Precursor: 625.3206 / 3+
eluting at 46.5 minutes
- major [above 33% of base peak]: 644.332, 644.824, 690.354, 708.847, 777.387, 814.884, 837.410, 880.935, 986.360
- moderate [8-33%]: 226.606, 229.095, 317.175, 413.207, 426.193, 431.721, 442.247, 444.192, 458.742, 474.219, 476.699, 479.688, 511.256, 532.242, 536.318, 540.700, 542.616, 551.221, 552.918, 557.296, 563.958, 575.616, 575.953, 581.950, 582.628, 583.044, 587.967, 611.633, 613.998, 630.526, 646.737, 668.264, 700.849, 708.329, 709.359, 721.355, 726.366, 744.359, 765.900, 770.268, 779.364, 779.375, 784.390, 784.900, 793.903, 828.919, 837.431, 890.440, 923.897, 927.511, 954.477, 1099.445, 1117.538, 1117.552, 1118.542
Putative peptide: ISSGIEGLYLDFHAHSK - confident
Mods: none
Mass error: +1.6 ppm
Share of listed intensity explained: 30%
Backbone bonds with an ion: 9 of 16
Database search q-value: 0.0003
Source protein: Pyridinium-3,5-bisthiocarboxylic acid mononucleotide nickel insertion protein (NEF87_003659, A0ABY6HXU3)
Location: 57-73
Stretches of unproven order: G4-I5, E6-G7, L10-D11, F12-H13, A14-K17
Marked peaks: 442.247 -> y4, 726.366 -> y6, 954.477 -> y8, 1117.538 -> y9, 708.847 -> y12²⁺, 793.903 -> y14²⁺, 837.410 -> y15²⁺, 880.935 -> y16²⁺, 644.332 -> b7, 784.900 -> y14-H2O²⁺, 828.919 -> y15-NH3²⁺

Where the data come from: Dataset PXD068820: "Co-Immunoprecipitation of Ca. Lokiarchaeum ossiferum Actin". The specimen is from Candidatus Lokiarchaeum ossiferum. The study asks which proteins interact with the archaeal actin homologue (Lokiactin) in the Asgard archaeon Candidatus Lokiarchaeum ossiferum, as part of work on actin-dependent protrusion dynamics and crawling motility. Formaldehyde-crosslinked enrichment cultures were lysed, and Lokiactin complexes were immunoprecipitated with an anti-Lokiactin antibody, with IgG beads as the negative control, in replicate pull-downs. Sample details: material: formaldehyde-crosslinked cell lysate; treatment: anti-Lokiactin antibody pull-down; extract: immunoprecipitation, on-bead digest. The protease here was trypsin. Instrument used: timsTOF HT.